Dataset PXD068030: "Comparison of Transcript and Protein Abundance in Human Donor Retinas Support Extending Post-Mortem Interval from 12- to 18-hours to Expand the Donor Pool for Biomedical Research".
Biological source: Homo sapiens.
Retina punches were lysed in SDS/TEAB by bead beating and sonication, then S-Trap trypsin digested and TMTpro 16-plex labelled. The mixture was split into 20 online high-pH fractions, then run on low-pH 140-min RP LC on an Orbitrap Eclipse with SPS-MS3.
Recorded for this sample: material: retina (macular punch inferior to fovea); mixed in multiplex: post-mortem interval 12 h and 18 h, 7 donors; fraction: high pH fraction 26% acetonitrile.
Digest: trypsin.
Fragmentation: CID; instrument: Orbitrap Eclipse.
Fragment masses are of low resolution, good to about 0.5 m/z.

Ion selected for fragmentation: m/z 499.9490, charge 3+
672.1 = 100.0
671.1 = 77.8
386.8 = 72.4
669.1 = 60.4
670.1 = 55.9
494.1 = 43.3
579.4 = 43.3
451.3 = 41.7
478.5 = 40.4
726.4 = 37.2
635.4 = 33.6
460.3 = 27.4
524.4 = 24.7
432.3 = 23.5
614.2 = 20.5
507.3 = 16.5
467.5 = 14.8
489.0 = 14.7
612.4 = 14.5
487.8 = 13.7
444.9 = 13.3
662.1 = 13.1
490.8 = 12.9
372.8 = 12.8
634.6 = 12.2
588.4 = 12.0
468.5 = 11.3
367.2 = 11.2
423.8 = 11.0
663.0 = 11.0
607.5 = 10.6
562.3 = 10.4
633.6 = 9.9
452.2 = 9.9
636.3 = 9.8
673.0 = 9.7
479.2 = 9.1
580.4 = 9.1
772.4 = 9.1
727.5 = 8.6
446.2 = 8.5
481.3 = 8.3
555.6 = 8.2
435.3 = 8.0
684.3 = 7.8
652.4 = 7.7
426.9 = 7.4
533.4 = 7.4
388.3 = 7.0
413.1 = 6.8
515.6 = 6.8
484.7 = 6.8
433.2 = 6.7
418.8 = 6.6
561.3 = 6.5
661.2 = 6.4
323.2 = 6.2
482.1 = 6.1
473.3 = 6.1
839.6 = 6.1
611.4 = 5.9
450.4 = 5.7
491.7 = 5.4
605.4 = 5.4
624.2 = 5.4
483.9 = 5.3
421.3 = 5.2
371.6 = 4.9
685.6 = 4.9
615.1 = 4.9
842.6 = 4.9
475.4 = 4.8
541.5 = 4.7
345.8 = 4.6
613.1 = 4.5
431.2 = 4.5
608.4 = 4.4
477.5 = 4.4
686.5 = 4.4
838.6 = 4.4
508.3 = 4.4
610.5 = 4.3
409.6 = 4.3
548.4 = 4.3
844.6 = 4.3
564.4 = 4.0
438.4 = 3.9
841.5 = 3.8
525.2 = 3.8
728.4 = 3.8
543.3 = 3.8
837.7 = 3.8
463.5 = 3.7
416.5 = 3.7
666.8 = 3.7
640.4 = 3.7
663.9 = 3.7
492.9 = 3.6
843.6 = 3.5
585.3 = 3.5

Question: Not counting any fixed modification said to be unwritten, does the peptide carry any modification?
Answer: Yes, modified as follows: a TMTpro tag on the N-terminus and a TMTpro tag on K8.

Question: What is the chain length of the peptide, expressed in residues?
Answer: The peptide is 8 residues long.

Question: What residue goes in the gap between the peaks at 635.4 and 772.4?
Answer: That is a gap of 137.0, so it matches histidine (H) (residue mass 137.1).

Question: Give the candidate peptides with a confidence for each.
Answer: [TMTpro]-SDGAHFQK[TMTpro]
Confidence: secure, 98%
Other candidates: none found

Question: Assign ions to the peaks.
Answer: 451.3 -> y1; 579.4 -> y2; 726.4 -> y3; 432.3 -> y4++; 507.3 -> b2; 635.4 -> b4; 772.4 -> b5; 386.8 -> b5++; 460.3 -> b6++; 524.4 -> b7++; 562.3 -> y2-NH3; 494.1 -> precursor-H2O+++; 452.2 -> y1 iso1; 508.3 -> b2 iso1; 580.4 -> y2 iso1; 636.3 -> b4 iso1; 727.5 -> y3 iso1

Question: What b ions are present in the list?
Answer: b2, b4, b5, b6 and b7.